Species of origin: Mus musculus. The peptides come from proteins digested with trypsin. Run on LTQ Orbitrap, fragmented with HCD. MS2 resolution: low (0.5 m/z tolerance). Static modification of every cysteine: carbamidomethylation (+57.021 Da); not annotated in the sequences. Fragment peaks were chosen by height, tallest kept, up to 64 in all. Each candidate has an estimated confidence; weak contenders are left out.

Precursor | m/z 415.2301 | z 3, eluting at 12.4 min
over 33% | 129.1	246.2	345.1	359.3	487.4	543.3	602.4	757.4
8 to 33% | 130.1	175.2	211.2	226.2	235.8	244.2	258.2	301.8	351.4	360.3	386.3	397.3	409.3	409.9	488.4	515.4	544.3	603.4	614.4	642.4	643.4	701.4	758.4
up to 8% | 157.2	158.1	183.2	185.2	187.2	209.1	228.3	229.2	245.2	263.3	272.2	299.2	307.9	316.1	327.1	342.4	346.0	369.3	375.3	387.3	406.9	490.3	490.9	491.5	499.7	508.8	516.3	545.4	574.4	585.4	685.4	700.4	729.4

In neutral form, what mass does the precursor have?
1242.668 Da, calculated as (m/z − 1.00728) × 3.

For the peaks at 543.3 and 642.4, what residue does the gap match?
Taking the difference yields 99.1, in agreement with valine (V), residue mass 99.1.

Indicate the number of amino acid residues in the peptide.
It contains 11 residues.

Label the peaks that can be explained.
175.2 y1 +R, 246.2 y2 +A, 359.3 y3 +L, 487.4 y4 +K, 244.2 y4^2, 602.4 y5 +D, 301.8 y5^2, 701.4 y6 +V, 351.4 y6^2, 508.8 y9^2 +GEE, 543.3 b5, 272.2 b5^2, 642.4 b6 +V, 757.4 b7 +D, 157.2 y1-H2O, 585.4 y5-NH3, 211.2 b2-NH3, 397.3 b4-NH3, 386.3 a4, 409.3 parent-H2O^3, 360.3 y3 M+1, 488.4 y4 M+1, 544.3 b5 M+1, 603.4 y5 M+1, 643.4 b6 M+1, 758.4 b7 M+1

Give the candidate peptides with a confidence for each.
ARGEEVDKLAR 0.99

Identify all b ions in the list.
b5, b6 and b7.

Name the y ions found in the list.
y1, y2, y3, y4, y5, y6 and y9.

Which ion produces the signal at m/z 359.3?
You are looking at y3 at m/z 359.3, which corresponds to the last 3 residues (LAR), charge 1+.

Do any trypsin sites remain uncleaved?
n = 2; after R2 and K8.